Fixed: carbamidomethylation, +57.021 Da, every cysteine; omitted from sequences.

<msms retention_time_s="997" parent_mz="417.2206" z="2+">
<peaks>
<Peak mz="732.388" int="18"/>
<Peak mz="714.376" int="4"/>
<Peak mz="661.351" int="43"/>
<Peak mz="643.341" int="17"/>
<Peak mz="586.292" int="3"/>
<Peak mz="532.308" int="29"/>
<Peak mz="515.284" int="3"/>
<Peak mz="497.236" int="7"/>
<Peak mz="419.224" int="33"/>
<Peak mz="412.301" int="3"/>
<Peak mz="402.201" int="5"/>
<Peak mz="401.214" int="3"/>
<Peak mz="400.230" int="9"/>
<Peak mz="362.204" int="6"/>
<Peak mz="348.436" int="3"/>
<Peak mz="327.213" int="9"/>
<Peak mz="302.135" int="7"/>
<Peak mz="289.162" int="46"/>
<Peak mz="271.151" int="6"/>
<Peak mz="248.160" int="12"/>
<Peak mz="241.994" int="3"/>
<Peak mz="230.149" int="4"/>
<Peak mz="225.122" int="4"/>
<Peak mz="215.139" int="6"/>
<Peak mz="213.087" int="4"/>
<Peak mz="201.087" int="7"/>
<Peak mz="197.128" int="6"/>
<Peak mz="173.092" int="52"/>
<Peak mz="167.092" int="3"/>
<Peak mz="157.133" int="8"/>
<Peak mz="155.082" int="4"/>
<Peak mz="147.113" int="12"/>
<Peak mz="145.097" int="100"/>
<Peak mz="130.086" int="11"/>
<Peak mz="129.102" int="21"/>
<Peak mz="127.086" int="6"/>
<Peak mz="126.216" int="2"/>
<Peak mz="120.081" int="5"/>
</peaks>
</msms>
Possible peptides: {"TAELGNTK": "99%"}
PTMs: none
Chemical formula: C34H60N10O14
Share of listed intensity explained: 75%
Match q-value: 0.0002
From protein: Acyl-CoA Delta(11) desaturase-like (LOC113497645, A0A7E5VXI9)
Residues: 280-287
Neutral mass: 832.427 Da
Residues whose order the peaks leave open: none
Peaks accounted for: 145.097 = a2, 173.092 = b2, 661.351 = y6, 419.224 = y4, 532.308 = y5, 129.102 = y1-H2O, 732.388 = y7, 643.341 = y6-H2O, 248.160 = y2, 147.113 = y1, 130.086 = y1-NH3, 201.087 = internal AE, 302.135 = b3, 362.204 = y3, 402.201 = y4-NH3, 155.082 = b2-H2O, 230.149 = y2-H2O, 714.376 = y7-H2O, 515.284 = y5-NH3, 401.214 = y4-H2O

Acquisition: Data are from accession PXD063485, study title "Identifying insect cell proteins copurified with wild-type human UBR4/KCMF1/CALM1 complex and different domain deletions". The sample was taken from Trichoplusia ni. The sample: strain: High Five cells; material: purified recombinant human UBR4/KCMF1/CALM1 complex with copurified insect proteins; extract: HisTrap affinity and size-exclusion purification. Digestion protease: trypsin. Spectra from Orbitrap Exploris 480, fragmentation method HCD.